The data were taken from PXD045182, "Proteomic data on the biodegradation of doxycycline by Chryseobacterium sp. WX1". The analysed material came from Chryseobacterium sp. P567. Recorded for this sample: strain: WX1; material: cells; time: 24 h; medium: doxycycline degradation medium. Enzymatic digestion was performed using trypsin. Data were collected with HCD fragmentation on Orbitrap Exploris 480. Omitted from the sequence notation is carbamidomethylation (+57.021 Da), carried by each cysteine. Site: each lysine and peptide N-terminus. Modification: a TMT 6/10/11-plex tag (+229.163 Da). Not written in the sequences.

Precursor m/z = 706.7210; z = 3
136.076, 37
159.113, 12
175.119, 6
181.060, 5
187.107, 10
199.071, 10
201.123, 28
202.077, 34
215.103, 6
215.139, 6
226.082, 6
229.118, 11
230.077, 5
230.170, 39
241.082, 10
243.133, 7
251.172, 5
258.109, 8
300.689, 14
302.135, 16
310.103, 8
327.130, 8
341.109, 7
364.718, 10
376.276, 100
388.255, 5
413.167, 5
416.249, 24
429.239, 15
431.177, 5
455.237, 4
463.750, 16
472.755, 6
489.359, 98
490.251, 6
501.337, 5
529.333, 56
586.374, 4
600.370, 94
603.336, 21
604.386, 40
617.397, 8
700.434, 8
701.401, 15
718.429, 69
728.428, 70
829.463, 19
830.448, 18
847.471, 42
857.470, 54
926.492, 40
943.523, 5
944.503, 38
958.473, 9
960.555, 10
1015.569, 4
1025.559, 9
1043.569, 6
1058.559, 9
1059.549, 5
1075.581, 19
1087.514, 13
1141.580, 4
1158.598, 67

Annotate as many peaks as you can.
376.276 y1, 489.359 y2, 604.386 y3, 718.429 y4, 847.471 y5, 960.555 y6, 1075.581 y7, 416.249 b1, 529.333 b2, 600.370 b3, 728.428 b4, 857.470 b5, 944.503 b6, 1043.569 b7, 1158.598 b8, 586.374 y3-H2O, 701.401 y4-NH3, 829.463 y5-H2O, 830.448 y5-NH3, 943.523 y6-NH3, 1058.559 y7-NH3, 926.492 b6-H2O, 1025.559 b7-H2O, 1141.580 b8-NH3, 388.255 a1, 501.337 a2, 700.434 a4, 159.113 internal-SV-CO, 187.107 internal-SV, 201.123 internal-DL-CO, 215.103 internal-VD, 215.139 internal-LE-CO, 229.118 internal-DL, 230.077 internal-ND, 243.133 internal-LE, 258.109 internal-QE, 302.135 internal-SVD, 431.177 internal-ESVD, 230.170 intact tag

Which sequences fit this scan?
  WLAQESVDLENDLK (high)

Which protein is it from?
DNA polymerase I (polA, A0A411DN72, Chryseobacterium indologenes), residues 566 to 579.

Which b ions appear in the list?
b1, b2, b3, b4, b5, b6, b7 and b8.

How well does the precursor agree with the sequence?
The m/z should be 706.7210 in theory, so the error is +0.1 ppm.

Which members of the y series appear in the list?
y1, y2, y3, y4, y5, y6 and y7.